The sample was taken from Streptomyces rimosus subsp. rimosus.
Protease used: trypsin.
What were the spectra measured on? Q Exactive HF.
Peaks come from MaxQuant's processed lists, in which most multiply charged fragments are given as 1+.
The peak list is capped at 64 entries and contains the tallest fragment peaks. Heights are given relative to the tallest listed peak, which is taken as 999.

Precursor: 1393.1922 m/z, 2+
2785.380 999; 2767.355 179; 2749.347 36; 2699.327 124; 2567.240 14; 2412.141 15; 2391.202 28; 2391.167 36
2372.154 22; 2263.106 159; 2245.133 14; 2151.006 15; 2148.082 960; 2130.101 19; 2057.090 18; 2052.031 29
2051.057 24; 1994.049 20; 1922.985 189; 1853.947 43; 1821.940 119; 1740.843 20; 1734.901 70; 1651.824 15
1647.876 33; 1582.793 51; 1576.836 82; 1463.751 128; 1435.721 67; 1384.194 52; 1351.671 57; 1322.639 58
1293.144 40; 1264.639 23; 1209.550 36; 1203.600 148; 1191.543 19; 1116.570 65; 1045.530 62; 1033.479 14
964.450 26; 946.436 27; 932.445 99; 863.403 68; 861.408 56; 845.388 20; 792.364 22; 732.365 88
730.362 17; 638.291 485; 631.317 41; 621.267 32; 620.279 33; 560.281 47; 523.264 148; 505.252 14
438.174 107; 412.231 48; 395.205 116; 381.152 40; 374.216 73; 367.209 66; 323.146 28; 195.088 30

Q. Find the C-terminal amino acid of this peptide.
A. Arginine [R].

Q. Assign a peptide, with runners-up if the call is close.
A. SIGHQDPGATSSALLFSALAETAGEGAAR
Match confidence: 0.99

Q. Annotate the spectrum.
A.
195.088 GH internal
323.146 GHQ internal
367.209 a4
374.216 y4
381.152 HQD internal
395.205 b4
438.174 GHQD internal
505.252 b5-H2O
523.264 b5
560.281 y6
620.279 b6-H2O
621.267 b6-NH3
631.317 y7
638.291 b6
732.365 y8
792.364 b8
845.388 b9-H2O
861.408 y9
863.403 b9
932.445 y10
946.436 b10-H2O
964.450 b10
1033.479 b11-H2O
1045.530 y11
1116.570 y12
1191.543 b13-H2O
1203.600 y13
1209.550 b13
1264.639 y26 2+
1293.144 y27 2+
1322.639 b14
1384.194 parent-H2O 2+
1435.721 b15
1463.751 y15
1576.836 y16
1582.793 b16
1647.876 y17
1651.824 b17-H2O
1734.901 y18
1740.843 b18
1821.940 y19
1853.947 b19
1922.985 y20
2051.057 y22
2130.101 y23-H2O
2148.082 y23
2245.133 y24-H2O
2263.106 y24
2391.167 y25
2567.240 y27-H2O
2785.380 parent

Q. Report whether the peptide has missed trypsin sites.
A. Zero.

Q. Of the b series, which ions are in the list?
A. b4, b5, b6, b8, b9, b10, b13, b14, b15, b16, b18 and b19.